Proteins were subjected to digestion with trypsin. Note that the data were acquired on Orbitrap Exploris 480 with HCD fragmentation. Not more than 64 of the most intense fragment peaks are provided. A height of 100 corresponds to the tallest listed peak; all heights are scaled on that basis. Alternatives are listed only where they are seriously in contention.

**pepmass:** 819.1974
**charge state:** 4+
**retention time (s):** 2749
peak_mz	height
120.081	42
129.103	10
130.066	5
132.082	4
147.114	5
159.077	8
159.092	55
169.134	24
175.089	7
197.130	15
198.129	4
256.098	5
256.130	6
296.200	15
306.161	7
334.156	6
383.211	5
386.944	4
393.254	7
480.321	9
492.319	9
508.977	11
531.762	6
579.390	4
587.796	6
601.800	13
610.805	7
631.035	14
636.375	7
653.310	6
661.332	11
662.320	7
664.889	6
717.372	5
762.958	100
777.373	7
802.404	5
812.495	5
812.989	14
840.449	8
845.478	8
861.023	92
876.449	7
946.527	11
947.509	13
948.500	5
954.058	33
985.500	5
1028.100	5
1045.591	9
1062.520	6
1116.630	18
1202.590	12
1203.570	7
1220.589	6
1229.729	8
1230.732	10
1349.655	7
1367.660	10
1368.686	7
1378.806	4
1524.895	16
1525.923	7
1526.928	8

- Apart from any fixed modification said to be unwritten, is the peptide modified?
  No, there is none to report.

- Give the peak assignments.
  147.114 = y1 +K; 845.478 = y8; 946.527 = y9 +T; 1045.591 = y10 +V; 1116.630 = y11 +A; 1229.729 = y12 +L; 664.889 = y13++ +V; 1524.895 = y15 +PV; 762.958 = y15++; 508.977 = y15+++; 812.495 = y16++ +V; 861.023 = y17++ +P; 954.058 = y18++ +W; 636.375 = y18+++; 662.320 = b6; 876.449 = b8 +TL; 1062.520 = b10 +AD; 531.762 = b10++; 1220.589 = b12 +GT; 610.805 = b12++; 1367.660 = b13 +F; 777.373 = b14++ +W; 129.103 = y1-H2O; 256.130 = b3-H2O; 1202.590 = b12-H2O; 1203.570 = b12-NH3; 601.800 = b12-H2O++; 1349.655 = b13-H2O; 159.077 = internal GT; 169.134 = internal PV-CO; 197.130 = internal PV; 296.200 = internal VPV; 306.161 = internal FW-CO; 334.156 = internal FW; 383.211 = internal WPV; 393.254 = internal PVPV; 480.321 = internal PVVLA; 492.319 = internal PVPVV; 579.390 = internal PVVLAV; 120.081 = F immonium; 159.092 = W immonium; 1230.732 = y12 13C

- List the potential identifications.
  - SSVEKMTLADGTFWPVPVVLAVTKEEAAGIK	99%

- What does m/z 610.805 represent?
  Peak m/z 610.805 -> b12++: the first 12 residues (SSVEKMTLADGT), charge 2+.